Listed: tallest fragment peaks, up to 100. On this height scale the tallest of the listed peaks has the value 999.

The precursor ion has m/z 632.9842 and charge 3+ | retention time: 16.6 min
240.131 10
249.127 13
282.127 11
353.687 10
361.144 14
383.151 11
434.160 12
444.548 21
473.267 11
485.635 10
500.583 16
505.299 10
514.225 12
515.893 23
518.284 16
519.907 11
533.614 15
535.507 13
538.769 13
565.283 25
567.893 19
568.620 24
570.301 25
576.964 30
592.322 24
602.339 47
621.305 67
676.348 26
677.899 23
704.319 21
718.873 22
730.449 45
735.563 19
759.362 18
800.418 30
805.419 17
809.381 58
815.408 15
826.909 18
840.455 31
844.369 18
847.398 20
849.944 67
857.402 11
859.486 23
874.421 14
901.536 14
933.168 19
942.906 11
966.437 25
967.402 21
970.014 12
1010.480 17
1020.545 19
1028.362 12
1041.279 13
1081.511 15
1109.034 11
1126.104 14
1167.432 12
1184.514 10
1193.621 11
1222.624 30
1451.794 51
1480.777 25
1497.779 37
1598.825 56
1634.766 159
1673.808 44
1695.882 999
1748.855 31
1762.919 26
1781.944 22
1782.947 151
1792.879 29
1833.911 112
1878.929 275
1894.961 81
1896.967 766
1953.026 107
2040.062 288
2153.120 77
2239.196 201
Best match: NSPTFKSFEEKVENLK (prob. 98%)
PTMs: none
Formula: C85H133N21O28
Mass error: -16.9 ppm
Share of listed intensity explained: 46%
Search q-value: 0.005
Organism: Rattus norvegicus
Precursor neutral mass: 1895.931 Da
Residues whose order the peaks leave open: F5-K6, S7-E9, V12-K16
What each peak is: 383.151 (b4-NH3); 533.614 (y13(3+)); 602.339 (y5); 730.449 (y6); 859.486 (y7); 1222.624 (y10); 1480.777 (y12-NH3); 1497.779 (y12); 1598.825 (y13); 1695.882 (y14); 1782.947 (y15); 1896.967 (parent)

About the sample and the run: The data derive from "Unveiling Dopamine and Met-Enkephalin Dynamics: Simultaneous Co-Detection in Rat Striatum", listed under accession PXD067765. The origin of the sample is Rattus norvegicus. Fast-scan cyclic voltammetry at carbon microelectrodes was used to co-detect dopamine and met-enkephalin release in rat striatal slices under electrical stimulation of varying parameters. Peptides released from slices were captured on C18 microbeads and analysed by mass spectrometry to validate the enkephalin signals. Sample details: material: striatal slice releasate; extract: C18 microbead capture. No protease digestion was performed before the peptides were measured. Spectrometer: timsTOF Pro 2.